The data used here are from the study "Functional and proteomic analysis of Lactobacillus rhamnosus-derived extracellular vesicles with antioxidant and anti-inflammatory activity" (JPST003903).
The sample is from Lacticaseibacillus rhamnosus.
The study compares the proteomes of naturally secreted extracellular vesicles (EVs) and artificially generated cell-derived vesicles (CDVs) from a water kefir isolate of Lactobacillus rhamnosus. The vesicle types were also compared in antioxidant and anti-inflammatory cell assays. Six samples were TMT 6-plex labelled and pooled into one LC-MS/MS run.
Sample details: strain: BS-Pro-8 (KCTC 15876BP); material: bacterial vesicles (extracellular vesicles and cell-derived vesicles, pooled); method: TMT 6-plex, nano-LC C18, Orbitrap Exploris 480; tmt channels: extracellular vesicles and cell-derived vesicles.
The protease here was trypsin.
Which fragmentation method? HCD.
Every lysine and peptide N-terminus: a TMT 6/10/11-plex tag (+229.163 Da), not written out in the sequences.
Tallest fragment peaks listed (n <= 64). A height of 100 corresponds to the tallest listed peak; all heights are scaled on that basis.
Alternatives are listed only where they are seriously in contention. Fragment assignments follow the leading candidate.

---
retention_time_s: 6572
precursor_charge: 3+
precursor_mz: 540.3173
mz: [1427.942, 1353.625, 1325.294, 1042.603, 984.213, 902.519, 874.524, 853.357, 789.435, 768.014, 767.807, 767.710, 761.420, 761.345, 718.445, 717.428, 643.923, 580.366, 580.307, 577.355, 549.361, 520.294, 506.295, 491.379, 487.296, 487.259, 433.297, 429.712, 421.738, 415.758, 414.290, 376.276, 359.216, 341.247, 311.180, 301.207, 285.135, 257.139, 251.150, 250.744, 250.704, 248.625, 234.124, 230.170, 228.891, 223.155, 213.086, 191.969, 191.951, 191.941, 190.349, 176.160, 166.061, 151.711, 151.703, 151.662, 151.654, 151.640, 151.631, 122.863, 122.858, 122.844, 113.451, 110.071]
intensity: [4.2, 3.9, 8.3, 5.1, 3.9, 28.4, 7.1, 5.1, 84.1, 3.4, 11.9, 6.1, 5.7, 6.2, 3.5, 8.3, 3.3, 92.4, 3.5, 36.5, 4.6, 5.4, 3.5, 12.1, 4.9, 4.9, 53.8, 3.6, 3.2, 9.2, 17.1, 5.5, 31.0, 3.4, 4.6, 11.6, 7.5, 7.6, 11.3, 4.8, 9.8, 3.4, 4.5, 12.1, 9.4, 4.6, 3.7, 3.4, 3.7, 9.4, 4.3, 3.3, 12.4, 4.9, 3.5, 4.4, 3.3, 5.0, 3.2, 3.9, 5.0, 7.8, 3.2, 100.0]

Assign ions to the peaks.
376.276 is y(1)+; 433.297 is y(2)+; 580.366 is y(3)+; 717.428 is y(4)+; 359.216 is y(4)++; 415.758 is y(5)++; 301.207 is b(1)+; 414.290 is b(2)+; 577.355 is b(3)+; 789.435 is b(5)+; 902.519 is b(6)+; 520.294 is b(7)++; 549.361 is a(3)+; 874.524 is a(6)+; 213.086 is int(PD); 223.155 is int(IH-CO); 251.150 is int(IH); 257.139 is int(HF-CO); 285.135 is int(HF); 110.071 is immonium H; 230.170 is intact tag

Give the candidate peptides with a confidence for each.
ALYPDIHFGK
Estimated confidence: very strong, 99%

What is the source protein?
Threonine--tRNA ligase (thrS, A0AAP8J2L2), residues 86 to 95.